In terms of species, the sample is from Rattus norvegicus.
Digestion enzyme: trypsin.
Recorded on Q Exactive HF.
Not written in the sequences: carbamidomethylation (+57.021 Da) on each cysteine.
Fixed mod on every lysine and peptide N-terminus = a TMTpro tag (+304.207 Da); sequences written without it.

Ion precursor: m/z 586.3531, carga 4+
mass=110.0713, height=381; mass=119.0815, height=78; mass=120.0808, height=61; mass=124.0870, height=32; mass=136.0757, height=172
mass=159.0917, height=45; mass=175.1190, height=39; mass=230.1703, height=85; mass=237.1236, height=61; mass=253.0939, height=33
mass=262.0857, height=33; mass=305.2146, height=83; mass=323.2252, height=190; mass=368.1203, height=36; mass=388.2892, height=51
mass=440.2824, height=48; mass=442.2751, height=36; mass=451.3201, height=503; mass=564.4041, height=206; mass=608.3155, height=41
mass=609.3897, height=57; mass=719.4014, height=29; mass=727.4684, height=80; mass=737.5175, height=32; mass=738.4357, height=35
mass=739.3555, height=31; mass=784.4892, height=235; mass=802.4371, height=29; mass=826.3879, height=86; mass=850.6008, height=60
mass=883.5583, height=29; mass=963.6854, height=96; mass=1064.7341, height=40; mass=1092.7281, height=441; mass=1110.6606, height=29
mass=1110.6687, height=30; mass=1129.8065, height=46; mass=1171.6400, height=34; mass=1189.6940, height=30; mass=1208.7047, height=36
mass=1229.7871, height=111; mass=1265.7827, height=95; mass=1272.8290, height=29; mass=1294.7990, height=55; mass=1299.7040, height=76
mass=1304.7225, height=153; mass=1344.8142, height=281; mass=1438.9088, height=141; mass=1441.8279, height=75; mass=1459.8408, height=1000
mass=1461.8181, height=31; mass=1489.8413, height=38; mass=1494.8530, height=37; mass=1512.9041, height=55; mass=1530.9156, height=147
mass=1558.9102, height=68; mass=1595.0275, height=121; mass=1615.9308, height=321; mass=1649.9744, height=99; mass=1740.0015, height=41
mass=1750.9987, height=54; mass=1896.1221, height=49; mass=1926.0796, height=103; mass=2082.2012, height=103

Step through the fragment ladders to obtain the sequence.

Taking the precursor at m/z 586.3531 with its charge of 4+, we get a neutral mass of 2341.383 Da.

y series read C-terminus first; origin at water plus a proton (19.018):
y1 451.3201: +432.3023 = K(+304.21)
y2 564.4041: +113.0840 = L/I
y3 727.4684: +163.0643 = Y
y4 784.4892: +57.0208 = G
y5 883.5583: +99.0691 = V
Subtracting the last y ion from MH+: 1458.83 = an unresolved gap

We read the b series from the N-terminus, starting from a proton (1.007):
b1 737.5175: +736.5102 = K(+304.21) with the terminal +304.21
b2 850.6008: +113.0833 = L/I
b3 963.6854: +113.0846 = L/I
b4 1092.7281: +129.0427 = E
b5 1229.7871: +137.0590 = H
b6 1344.8142: +115.0271 = D
b7 1459.8408: +115.0266 = D
b8 1558.9102: +99.0694 = V
b9 1615.9308: +57.0206 = G
MH+ - H2O - last b ion: 708.45 = an unresolved gap

The assignment is KILEHDDVGYLK, and calculation gives its mass as 2341.383 Da. Telling L from I takes more than these masses.

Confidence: 99%
Ions assigned:
110.0713,imm H
136.0757,imm Y
253.0939,HD internal
305.2146,intact tag
368.1203,HDD internal
451.3201,y1
564.4041,y2
727.4684,y3
737.5175,b1
784.4892,y4
850.6008,b2
883.5583,y5
963.6854,b3
1064.7341,a4
1092.7281,b4
1229.7871,b5
1344.8142,b6
1441.8279,b7-H2O
1459.8408,b7
1530.9156,a8
1558.9102,b8
1615.9308,b9